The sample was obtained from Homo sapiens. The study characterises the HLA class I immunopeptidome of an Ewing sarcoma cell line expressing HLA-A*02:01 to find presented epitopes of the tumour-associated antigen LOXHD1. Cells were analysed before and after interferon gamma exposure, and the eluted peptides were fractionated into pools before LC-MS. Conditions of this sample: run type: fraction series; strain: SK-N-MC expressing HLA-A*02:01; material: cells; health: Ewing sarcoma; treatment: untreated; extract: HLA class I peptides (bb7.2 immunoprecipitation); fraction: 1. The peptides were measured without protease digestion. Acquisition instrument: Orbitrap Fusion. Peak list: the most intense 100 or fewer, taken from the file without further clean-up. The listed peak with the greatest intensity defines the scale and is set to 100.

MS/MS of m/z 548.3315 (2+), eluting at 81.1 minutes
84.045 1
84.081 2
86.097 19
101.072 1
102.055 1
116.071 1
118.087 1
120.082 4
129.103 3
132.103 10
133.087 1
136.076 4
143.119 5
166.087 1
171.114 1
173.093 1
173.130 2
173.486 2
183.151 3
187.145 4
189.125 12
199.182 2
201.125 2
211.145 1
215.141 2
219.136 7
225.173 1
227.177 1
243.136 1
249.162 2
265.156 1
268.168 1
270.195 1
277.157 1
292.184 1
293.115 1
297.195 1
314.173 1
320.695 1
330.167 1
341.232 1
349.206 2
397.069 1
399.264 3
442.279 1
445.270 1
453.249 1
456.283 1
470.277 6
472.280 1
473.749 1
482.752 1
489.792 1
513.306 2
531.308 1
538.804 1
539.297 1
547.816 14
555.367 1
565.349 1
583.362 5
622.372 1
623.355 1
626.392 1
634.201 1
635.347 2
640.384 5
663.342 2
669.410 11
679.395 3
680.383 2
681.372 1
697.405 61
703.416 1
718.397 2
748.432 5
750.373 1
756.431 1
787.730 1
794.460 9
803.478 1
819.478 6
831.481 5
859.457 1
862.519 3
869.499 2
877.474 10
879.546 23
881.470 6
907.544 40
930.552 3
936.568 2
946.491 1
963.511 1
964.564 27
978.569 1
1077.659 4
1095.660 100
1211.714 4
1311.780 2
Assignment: RLAELGGPLGL - 0.99
Theoretical neutral mass: 1094.6448 Da
Error: +3.3 ppm
Share of listed intensity explained: 72%
Source protein: Forkhead box protein O6 (FOXO6, A8MYZ6)
Protein's organism: Homo sapiens
Order not fixed by the main ion series: R1-L2
Peaks accounted for:
- imm. E-H2O, 84.045
- imm. L/I, 86.097
- imm. E, 102.055
- y1, 132.103
- y2-H2O, 171.114
- internal-PL-CO, 183.151
- y2, 189.125
- internal-PL, 211.145
- internal-EL, 243.136
- internal-GPL, 268.168
- b2, 270.195
- b5++, 292.184
- internal-LAE, 314.173
- b6++, 320.695
- b3, 341.232
- b7++, 349.206
- y4, 399.264
- a4, 442.279
- b9-H2O++, 445.270
- b4-NH3, 453.249
- y5, 456.283
- b4, 470.277
- y6, 513.306
- a5, 555.367
- b5-H2O, 565.349
- b5, 583.362
- b6-H2O, 622.372
- b6-NH3, 623.355
- y7, 626.392
- b6, 640.384
- a7, 669.410
- b7-H2O, 679.395
- b7-NH3, 680.383
- b7, 697.405
- b8, 794.460
- a9, 879.546
- b9, 907.544
- a10, 936.568
- b10, 964.564
- parent, 1095.660
Likely also present: TLKEYLESL (2+, m/z 548.30): b2 215.141, y2 219.136, b4 472.280, b5 635.347, b6 748.432, b7 877.474, y7 881.470